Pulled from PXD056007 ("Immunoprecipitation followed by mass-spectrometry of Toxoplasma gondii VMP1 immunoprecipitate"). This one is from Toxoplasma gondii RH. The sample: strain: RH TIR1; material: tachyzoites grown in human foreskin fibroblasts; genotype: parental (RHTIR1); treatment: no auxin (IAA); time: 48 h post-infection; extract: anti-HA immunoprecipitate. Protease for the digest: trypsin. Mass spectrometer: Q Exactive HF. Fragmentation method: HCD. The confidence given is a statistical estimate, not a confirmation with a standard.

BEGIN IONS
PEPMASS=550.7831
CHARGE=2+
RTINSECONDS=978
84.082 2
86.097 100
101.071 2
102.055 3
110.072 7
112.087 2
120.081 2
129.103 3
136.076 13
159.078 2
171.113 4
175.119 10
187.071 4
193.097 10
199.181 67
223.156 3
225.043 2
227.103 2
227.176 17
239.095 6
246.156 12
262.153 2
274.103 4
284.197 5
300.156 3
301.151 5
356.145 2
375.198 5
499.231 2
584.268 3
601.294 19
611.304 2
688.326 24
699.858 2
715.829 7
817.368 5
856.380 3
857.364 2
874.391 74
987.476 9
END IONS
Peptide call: LLGESPEEAR (confident)
Modifications: none
Mass error: +0.6 ppm
Explained intensity: 86%
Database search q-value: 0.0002
Observed mass: 1099.552 Da
Residues whose order the peaks leave open: P6-E7
Ions assigned: [(86.097, "imm L/I"), (102.055, "imm E"), (112.087, "imm R-NH3"), (159.078, "internal GE-CO"), (171.113, "internal LG"), (175.119, "y1"), (187.071, "internal GE"), (199.181, "a2"), (227.103, "internal PE"), (227.176, "b2"), (246.156, "y2"), (274.103, "internal GES"), (284.197, "b3"), (300.156, "internal LGE"), (301.151, "y5^2+"), (356.145, "internal PEE"), (375.198, "y3"), (584.268, "y5-NH3"), (601.294, "y5"), (688.326, "y6"), (817.368, "y7"), (856.380, "y8-H2O"), (857.364, "y8-NH3"), (874.391, "y8"), (987.476, "y9")]